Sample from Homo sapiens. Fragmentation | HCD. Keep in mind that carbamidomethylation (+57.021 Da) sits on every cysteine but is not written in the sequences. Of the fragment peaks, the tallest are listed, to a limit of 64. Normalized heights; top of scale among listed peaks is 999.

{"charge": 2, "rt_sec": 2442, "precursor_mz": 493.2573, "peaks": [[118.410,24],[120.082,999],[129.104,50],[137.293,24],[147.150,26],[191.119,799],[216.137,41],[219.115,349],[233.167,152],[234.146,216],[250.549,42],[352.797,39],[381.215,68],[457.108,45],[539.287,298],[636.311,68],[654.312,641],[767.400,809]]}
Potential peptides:
- AFLDGTFSK (99%)
Mods: none
Theoretical neutral mass: 984.4916 Da
Error: +8.5 ppm
Cleavages seen: 5 of 8
Order not fixed by the main ion series: A1-F2, G5-T6, S8-K9
Annotated peaks: 120.082 (Imm-F), 129.104 (y1-H2O+), 191.119 (a2+), 216.137 (y2-H2O+), 219.115 (b2+), 234.146 (y2+), 381.215 (y3+), 539.287 (y5+), 654.312 (y6+), 767.400 (y7+)